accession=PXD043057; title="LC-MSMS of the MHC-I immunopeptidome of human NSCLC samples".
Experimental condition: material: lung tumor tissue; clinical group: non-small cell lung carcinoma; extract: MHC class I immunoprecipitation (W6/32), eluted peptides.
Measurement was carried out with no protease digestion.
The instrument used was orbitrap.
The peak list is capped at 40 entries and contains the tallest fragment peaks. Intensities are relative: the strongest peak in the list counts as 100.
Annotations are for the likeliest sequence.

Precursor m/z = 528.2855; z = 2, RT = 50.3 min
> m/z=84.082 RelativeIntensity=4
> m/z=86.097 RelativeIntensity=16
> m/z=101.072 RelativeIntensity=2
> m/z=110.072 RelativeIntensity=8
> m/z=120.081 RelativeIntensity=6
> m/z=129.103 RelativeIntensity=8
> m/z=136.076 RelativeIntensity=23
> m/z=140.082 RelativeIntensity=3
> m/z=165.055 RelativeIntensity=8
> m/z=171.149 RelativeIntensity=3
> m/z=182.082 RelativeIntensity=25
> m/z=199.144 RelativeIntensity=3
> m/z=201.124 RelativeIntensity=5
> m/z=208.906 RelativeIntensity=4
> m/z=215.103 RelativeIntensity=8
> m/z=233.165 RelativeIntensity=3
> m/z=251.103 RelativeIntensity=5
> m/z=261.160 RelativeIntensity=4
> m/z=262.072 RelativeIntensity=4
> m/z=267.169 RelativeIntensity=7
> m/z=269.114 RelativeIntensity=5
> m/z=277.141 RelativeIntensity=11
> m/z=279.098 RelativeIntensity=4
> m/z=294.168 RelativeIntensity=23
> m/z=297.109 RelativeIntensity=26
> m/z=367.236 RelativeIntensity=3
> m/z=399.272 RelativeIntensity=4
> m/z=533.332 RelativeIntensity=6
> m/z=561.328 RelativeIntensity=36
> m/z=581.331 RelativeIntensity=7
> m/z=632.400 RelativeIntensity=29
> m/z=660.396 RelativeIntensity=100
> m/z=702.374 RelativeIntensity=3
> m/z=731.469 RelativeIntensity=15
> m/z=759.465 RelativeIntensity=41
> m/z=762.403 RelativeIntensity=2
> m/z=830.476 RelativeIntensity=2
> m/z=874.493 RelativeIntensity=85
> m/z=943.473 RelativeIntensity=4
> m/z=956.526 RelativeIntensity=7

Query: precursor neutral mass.
1054.556 Da; that is (m/z − 1.00728) times 2.

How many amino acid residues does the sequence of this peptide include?
9 amino acid residues.

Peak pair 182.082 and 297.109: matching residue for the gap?
Spacing 115.027 -> aspartate (D), residue mass 115.027.

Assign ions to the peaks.
y1 +Y at 182.082, y2 +D at 297.109, y7 at 762.403, b2 +HR at 294.168, b5 +PGI at 561.328, b6 +V at 660.396, b7 +V at 759.465, b8 +D at 874.493, y2-H2O at 279.098, b2-NH3 at 277.141, a5 at 533.332, a6 at 632.400, a7 at 731.469, internal VV-CO at 171.149, internal VV at 199.144, internal VD at 215.103, internal PGIV at 367.236, internal PGIVVD at 581.331, imm. L/I at 86.097, imm. H at 110.072, imm. Y at 136.076

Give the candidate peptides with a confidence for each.
HRPGIVVDY - 0.99

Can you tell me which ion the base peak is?
That peak, m/z 660.396, is b6: the first 6 residues (HRPGIV), charge 1+.

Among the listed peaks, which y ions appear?
y1, y2 and y7.